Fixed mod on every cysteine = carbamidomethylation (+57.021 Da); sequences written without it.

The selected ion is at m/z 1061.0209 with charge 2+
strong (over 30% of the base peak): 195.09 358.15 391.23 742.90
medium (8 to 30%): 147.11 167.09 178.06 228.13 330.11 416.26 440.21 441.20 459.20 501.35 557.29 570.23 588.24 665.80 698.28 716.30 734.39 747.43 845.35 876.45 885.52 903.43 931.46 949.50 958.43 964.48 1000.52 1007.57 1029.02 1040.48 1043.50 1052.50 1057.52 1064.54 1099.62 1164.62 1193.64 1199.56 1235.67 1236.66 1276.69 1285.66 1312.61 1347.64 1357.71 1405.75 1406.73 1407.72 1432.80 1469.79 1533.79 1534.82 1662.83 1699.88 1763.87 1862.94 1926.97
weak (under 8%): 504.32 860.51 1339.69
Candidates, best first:
#1 GHYTEGAELVDSVM(ox)DVVRK: almost certain
Modified residues: oxidation on M14
Elemental formula: C90H145N25O32S
Theoretical neutral mass: 2120.0208 Da
Backbone bonds with an ion: 11 of 18
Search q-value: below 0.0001
Order not fixed by the main ion series: G1-H2, G6-A7, S12-D15, V16-R18
Peak identities: 147.11 y1 | 167.09 a2 | 195.09 b2 | 358.15 b3 | 441.20 b4-H2O | 459.20 b4 | 501.35 y4 | 570.23 b5-H2O | 588.24 b5 | 698.28 b7-H2O | 716.30 b7 | 845.35 b8 | 885.52 y8-CH4SO | 949.50 y8 | 958.43 b9 | 1029.02 parent-CH4SO^2 | 1052.50 parent-NH3^2 | 1064.54 y9 | 1276.69 y11 | 1405.75 y12 | 1469.79 y14-CH4SO | 1533.79 y14 | 1662.83 y15 | 1699.88 y16-CH4SO | 1763.87 y16 | 1862.94 y17-CH4SO | 1926.97 y17

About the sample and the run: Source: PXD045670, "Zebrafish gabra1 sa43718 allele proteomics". The sample material stems from Danio rerio. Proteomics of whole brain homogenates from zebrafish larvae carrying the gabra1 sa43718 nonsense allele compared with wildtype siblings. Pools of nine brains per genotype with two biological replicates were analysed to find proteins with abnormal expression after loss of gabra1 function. Sample details: material: whole brain homogenate. Digestion was done with trypsin. Measurements were performed with Q Exactive as the instrument.